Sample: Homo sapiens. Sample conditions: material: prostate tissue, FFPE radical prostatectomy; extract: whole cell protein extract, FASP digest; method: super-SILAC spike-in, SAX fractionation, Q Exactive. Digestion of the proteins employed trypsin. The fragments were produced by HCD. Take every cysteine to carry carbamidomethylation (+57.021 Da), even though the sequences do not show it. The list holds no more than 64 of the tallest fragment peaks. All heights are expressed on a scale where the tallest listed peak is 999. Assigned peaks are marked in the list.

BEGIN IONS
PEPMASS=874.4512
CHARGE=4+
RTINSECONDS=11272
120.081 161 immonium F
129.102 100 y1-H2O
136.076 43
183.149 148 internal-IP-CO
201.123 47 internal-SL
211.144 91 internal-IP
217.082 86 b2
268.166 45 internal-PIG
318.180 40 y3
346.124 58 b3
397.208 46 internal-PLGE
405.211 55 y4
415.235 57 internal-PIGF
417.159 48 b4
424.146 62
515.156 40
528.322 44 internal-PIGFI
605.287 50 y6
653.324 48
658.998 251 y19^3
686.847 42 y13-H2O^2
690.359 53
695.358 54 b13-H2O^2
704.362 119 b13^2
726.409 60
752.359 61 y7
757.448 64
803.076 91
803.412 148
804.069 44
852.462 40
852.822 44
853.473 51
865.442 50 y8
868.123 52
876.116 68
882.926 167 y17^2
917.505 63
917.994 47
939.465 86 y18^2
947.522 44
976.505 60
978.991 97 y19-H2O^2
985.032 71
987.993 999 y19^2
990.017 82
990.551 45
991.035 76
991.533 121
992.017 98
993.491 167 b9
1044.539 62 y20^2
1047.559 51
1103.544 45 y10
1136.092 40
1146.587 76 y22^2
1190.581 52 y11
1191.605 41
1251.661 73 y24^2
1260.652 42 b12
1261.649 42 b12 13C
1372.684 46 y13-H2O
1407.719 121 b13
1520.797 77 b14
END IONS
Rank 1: TDEATFSKIPIGFIPLGETSSLSHTLFAESGNK
P(correct): 0.99
PTMs: none; Molecular formula: C157H244N38O52; Calculated mass: 3493.7617 Da; Precursor error: +4.0 ppm; Bonds covered: 17 of 32; Neutral mass: 3493.776 Da